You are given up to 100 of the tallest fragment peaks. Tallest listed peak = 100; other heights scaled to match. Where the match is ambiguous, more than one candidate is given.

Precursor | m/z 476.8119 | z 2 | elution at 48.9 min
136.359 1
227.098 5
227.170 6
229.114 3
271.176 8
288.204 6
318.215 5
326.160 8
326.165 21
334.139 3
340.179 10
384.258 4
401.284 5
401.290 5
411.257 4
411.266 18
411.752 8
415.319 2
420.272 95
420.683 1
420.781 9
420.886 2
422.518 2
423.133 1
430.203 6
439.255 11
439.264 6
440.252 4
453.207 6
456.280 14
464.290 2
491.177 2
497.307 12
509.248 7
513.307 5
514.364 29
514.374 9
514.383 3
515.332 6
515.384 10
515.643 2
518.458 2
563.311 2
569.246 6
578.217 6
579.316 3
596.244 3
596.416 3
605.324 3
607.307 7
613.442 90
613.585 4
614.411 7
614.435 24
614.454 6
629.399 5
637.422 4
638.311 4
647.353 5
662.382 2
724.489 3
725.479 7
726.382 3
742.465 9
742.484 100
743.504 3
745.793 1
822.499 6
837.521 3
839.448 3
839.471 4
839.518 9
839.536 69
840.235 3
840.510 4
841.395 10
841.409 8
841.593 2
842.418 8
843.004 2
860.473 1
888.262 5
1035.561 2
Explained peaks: 288.204 (y(2) +LR) | 401.284 (y(3) +L) | 514.374 (y(4) +I) | 613.442 (y(5) +V) | 742.484 (y(6) +E) | 839.536 (y(7) +P) | 420.272 (y(7)^2) | 439.255 (b(4)) | 271.176 (y(2)-NH3) | 384.258 (y(3)-NH3) | 596.416 (y(5)-NH3) | 411.266 (y(7)-H2O^2)
Ranking:
* IPEVILLR	99%
Monoisotopic mass: 951.6117 Da
Error: -2.6 ppm
Intensity explained: 51%
Measured neutral mass: 951.609 Da
Order taken from the database: L7-R8

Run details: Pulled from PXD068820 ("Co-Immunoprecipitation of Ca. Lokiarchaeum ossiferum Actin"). The sample was sourced from Candidatus Lokiarchaeum ossiferum. Sample conditions: material: formaldehyde-crosslinked cell lysate; treatment: IgG beads (control); extract: immunoprecipitation, on-bead digest. Protein digestion was performed with trypsin. Acquisition was done on timsTOF HT.